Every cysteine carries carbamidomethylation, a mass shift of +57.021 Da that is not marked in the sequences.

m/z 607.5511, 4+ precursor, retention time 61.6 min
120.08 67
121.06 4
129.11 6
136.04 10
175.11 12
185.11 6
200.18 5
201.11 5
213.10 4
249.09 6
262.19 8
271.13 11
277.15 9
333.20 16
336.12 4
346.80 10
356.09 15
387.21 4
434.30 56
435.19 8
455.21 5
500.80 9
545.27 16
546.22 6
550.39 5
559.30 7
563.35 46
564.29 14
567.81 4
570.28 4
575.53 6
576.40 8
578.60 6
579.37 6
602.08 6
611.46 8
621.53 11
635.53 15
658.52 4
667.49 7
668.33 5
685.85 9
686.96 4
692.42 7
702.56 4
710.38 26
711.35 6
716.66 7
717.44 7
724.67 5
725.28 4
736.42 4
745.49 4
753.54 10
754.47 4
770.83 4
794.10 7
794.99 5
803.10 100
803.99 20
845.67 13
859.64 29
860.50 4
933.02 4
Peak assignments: 175.11 [y1], 262.19 [y2], 333.20 [y3], 434.30 [y4], 563.35 [y5], 710.38 [y6], 271.13 [b3], 455.21 [b5], 550.39 [b11++], 635.53 [b13++], 745.49 [b15++], 803.10 [b16++], 859.64 [b17++], 933.02 [b18++], 545.27 [y5-H2O], 692.42 [y6-H2O], 129.11 [a2], 120.08 [F immonium], 136.04 [Y immonium], 435.19 [y4 13C], 564.29 [y5 13C], 711.35 [y6 13C]
Leading candidate: VGNLAGGQHQHGIYGDIFETASR (0.99)
Modified residues: none
Formula: C105H159N33O34
Calculated mass: 2426.1727 Da
Precursor error: +1.1 ppm
Cleavages seen: 12 of 22
Stretches of unproven order: V1-N3, L4-A5, G6-H11, G12-I13, Y14-G15

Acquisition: The study covers Rhizobium sp. Leaf68 and Sphingomonas sp. Leaf257. Peptides were produced with trypsin as the protease. Acquisition details: instrument Orbitrap Fusion, fragmentation HCD. Fragment masses are of low resolution, good to about 0.5 m/z.